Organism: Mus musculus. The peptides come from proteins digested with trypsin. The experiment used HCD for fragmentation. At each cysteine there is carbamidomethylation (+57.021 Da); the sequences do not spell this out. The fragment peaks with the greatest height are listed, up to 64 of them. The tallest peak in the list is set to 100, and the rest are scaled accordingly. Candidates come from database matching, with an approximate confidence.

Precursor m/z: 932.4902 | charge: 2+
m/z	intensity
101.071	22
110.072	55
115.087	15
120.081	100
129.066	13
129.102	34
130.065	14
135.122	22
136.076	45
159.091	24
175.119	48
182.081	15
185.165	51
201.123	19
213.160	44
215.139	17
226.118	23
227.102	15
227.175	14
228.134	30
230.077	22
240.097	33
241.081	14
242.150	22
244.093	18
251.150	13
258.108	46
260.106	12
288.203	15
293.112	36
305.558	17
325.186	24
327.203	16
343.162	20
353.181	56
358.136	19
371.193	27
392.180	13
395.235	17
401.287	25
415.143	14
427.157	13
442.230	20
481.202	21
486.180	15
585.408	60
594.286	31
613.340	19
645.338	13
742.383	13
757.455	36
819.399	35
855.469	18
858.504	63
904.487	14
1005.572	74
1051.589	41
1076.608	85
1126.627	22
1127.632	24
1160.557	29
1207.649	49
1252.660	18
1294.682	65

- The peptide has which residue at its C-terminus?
  R, that is, arginine.

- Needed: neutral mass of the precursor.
  1862.966 Da, obtained as 2 × (m/z − 1.00728).

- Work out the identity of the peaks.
  175.119 = y1 +R, 288.203 = y2 +I, 401.287 = y3 +L, 585.408 = y5 +AL, 757.455 = y7 +GD, 858.504 = y8 +T, 1005.572 = y9 +F, 1076.608 = y10 +A, 1207.649 = y11 +M, 1294.682 = y12 +S, 213.160 = b2 +VL, 327.203 = b3 +N, 442.230 = b4 +D, 185.165 = a2, 244.093 = GDA internal, 343.162 = LND internal, 358.136 = NDQ internal, 101.071 = Imm-Q, 120.081 = Imm-F

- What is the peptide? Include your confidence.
  VLNDQSMAFTGDALLIR [99%]

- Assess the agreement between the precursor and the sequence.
  Error +5.3 ppm vs. calculated m/z 932.4853.